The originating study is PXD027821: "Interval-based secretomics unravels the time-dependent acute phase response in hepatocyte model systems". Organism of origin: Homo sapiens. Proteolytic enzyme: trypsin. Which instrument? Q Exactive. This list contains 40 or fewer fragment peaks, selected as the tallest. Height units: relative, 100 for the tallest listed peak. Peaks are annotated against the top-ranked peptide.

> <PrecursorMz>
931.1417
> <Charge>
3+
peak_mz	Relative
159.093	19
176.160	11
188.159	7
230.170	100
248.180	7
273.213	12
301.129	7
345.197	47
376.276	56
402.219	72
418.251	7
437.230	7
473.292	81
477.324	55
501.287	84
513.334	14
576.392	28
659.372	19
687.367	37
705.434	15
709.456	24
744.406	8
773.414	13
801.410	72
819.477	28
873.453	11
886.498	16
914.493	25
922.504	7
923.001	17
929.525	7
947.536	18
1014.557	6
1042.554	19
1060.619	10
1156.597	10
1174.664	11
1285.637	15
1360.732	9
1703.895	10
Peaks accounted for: y1 +K(tmt) (376.28); y2 +H (513.33); y4 +PV (709.46); b2 +(tmt)-TS (418.25); b5 +PTQ (744.41); b6 +E (873.45); imm W (159.09); cleaved tag (230.17)
Peptide: (tmt)-TSPTQESC(cam)TVGVWAAYDPVHK(tmt)
Reliability: fairly confident, 90%
Modifications: a TMT 6/10/11-plex tag on the N-terminus, carbamidomethylation on C8 and a TMT 6/10/11-plex tag on K21; Precursor error: -0.7 ppm; Share of listed intensity explained: 24%; Bonds covered: 6 of 20; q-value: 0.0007; From protein: Zinc finger FYVE domain-containing protein 1 (ZFYVE1, Q9HBF4); Location: 210-230; Species: Homo sapiens; Measured neutral mass: 2790.403 Da; Residues whose order the peaks leave open: T1-S2, P3-Q5, S7-D17, P18-V19